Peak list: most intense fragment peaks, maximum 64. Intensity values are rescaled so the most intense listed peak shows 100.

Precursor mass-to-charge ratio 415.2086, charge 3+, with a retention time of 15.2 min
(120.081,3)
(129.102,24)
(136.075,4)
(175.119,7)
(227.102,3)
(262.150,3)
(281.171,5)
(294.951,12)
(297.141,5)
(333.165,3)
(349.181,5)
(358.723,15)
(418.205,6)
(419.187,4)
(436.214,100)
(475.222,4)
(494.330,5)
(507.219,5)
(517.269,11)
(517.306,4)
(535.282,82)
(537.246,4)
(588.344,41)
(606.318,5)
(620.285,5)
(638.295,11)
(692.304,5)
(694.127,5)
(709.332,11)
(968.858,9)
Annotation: y1 +R = 175.12, y2 +S = 262.15, y3 +S = 349.18, y4 +S = 436.21, y5 +V = 535.28, y6 +A = 606.32, b4 = 537.25, b5 +T = 638.30, b6 +A = 709.33, y4-H2O = 418.21, y4-NH3 = 419.19, y5-H2O = 517.27, b5-H2O = 620.29, b6-NH3 = 692.30, immonium F = 120.08
ID: M(+15.99)KFNTAVSSSR [0.98]
Formula: C51H86N16O18S | Bonds covered: 7 of 10 | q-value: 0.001

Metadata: Material from Spironucleus salmonicida was analysed. Sample details: extract: native anti-HA co-immunoprecipitation eluate. The digest was prepared with trypsin. Measurements were performed with Orbitrap Fusion Lumos as the instrument.